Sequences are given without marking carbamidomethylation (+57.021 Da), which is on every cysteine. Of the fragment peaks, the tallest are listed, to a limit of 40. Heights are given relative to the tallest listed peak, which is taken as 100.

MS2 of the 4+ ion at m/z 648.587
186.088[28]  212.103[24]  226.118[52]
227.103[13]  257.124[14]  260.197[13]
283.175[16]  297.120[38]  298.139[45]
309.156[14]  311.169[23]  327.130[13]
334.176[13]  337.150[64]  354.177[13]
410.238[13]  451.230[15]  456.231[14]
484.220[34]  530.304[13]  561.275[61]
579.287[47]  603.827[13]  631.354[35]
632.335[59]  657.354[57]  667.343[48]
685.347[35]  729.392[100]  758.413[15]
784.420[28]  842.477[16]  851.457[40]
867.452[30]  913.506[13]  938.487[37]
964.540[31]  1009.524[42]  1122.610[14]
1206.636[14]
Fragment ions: 657.354 is a8, 667.343 is b8-18, 1009.524 is y9, 938.487 is y8, 685.347 is b8, 867.452 is y7, 186.088 is internal-GGA, 784.420 is b9, 212.103 is internal-PGG, 311.169 is b4, 283.175 is a4, 1122.610 is y10, 257.124 is internal-GGAA, 260.197 is y2, 410.238 is b5
Candidates:
1) VPGGVTSSVQGGAAATELAAHTMHTLK 90%
Theoretical neutral mass: 2590.3173 Da
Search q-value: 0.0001
Taxon: Leishmania mexicana

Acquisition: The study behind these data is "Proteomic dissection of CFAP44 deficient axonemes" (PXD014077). The sample comes from Leishmania mexicana MHOM/GT/2001/U1103. Promastigotes extracted with 1% octylglucoside, then 1M NaCl; flagellar skeletons purified by sucrose gradient centrifugation; FASP tryptic digestion; LC-MS/MS on Q Exactive; label-free quantitation (SINQ). The sample: strain: MHOM/GT/2001/U1103 Cas9 T7; material: flagellar skeletons (axonemes) of promastigotes; genotype: parental (Cas9 T7); extract: detergent- and salt-insoluble flagellar skeleton fraction. The proteins underwent trypsin digestion. Instrument used: Q Exactive. Fragmentation used: HCD.